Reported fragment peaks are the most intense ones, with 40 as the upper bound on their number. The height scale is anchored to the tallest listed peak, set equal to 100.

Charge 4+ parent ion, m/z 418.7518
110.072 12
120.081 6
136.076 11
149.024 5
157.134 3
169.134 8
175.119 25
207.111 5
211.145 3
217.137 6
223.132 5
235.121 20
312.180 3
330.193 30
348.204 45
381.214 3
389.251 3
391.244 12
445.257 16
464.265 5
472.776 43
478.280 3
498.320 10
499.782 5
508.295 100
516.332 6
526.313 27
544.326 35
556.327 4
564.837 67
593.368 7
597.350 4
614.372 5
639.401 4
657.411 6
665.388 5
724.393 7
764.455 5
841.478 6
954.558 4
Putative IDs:
1) HPLPVLAYVRLTHR	99%
PTMs: none
Molecular formula: C78H126N24O17
Monoisotopic mass: 1670.9733 Da
Protein: Hyaluronidase-3 (HYAL3, O43820)
Organism: Homo sapiens
Neutral mass: 1670.978 Da
Order not fixed by the main ion series: H1-P2, V9-R10, L11-T12
Explained peaks:
ion	m/z
y1	175.119
y2	312.180
y4	526.313
y6(2+)	391.244
y7(2+)	472.776
y8(2+)	508.295
y9(2+)	564.837
y10(2+)	614.372
b2	235.121
b3	348.204
b4	445.257
b4(2+)	223.132
b5	544.326
b6	657.411
y5-17	665.388
y6-17	764.455
y7-17(2+)	464.265
y8-17(2+)	499.782
y9-17(2+)	556.327
b3-18	330.193
b6-18	639.401
a5	516.332
internal PL	211.145
H immonium	110.072
Y immonium	136.076

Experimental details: The sample analysed here came from Homo sapiens. Protease: trypsin. Peptide fragmentation: HCD.